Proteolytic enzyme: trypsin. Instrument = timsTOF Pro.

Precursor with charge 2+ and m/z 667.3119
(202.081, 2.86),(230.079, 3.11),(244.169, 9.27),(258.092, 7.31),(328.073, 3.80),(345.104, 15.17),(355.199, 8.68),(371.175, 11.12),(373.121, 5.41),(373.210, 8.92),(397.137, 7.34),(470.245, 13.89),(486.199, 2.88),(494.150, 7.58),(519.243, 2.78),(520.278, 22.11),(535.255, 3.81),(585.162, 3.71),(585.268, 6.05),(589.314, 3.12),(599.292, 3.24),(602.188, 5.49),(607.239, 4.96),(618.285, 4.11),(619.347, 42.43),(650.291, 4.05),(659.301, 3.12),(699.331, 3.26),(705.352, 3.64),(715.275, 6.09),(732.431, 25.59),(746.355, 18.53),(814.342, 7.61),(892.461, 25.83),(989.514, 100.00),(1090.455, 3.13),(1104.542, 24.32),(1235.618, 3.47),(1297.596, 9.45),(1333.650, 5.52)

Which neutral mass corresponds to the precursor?
From (m/z − 1.00728) × 2 we get 1332.609 Da.

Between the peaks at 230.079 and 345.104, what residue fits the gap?
The distance between the peaks is 115.025, which fits the residue mass of aspartate (D), 115.027.

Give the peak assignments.
244.169 is y2; 373.210 is y3; 520.278 is y4; 619.347 is y5; 732.431 is y6; 892.461 is y7; 989.514 is y8; 1104.542 is y9; 230.079 is b2; 345.104 is b3; 602.188 is b5; 715.275 is b6; 814.342 is b7; 1090.455 is b9; 355.199 is y3-H2O; 585.162 is b5-NH3; 202.081 is a2; 258.092 is int(PC[Carbamidomethyl]); 371.175 is int(PC[Carbamidomethyl]I); 373.121 is int(DPC[Carbamidomethyl]); 470.245 is int(PC[Carbamidomethyl]IV); 746.355 is int(PC[Carbamidomethyl]IVFE)

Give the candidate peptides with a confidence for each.
DNDPC[Carbamidomethyl]IVFEPK 99%

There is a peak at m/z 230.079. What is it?
For m/z 230.079, the assignment is b2: the first 2 residues (DN), charge 1+.